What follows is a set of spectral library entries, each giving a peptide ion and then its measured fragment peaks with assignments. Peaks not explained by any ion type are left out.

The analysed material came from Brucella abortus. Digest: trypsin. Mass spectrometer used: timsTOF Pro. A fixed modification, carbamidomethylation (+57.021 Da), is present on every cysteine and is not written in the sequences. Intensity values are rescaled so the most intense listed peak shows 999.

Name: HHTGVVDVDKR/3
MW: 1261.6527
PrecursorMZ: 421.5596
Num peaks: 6
303.21 999 y2
418.24 159 y3
433.20 293 b4
532.26 461 b5
631.33 417 b6
731.41 175 y6
Reliability: highly likely, 90%

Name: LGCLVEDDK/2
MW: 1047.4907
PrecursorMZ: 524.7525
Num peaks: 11
331.14 361 b3
359.69 73 y6 2+
377.17 169 y3
430.21 138 internal-GCLV
439.70 100 y7 2+
488.20 122 y4-H2O
506.21 699 y4
605.28 999 y5
718.36 604 y6
878.40 318 y7
935.41 675 y8
Reliability: almost certain, 99%

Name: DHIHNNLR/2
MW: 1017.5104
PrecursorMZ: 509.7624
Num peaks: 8
253.09 354 b2
452.24 73 y7 2+
500.76 160 parent-H2O 2+
516.29 95 y4
636.31 108 y5-NH3
653.35 999 y5
749.40 82 y6-NH3
766.43 254 y6
Reliability: almost certain, 99%

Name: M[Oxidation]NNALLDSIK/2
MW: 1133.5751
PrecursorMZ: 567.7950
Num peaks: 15
244.08 208 b2-H2O
342.20 208 internal-LLD
347.22 258 y3
430.14 235 b4-NH3
447.16 210 b4
462.26 999 y4
559.28 191 parent-NH3 2+
575.34 951 y5
673.33 182 b6
688.42 759 y6
759.47 485 y7
856.49 148 y8-NH3
873.50 660 y8
970.51 205 y9-NH3
987.55 549 y9
Reliability: almost certain, 99%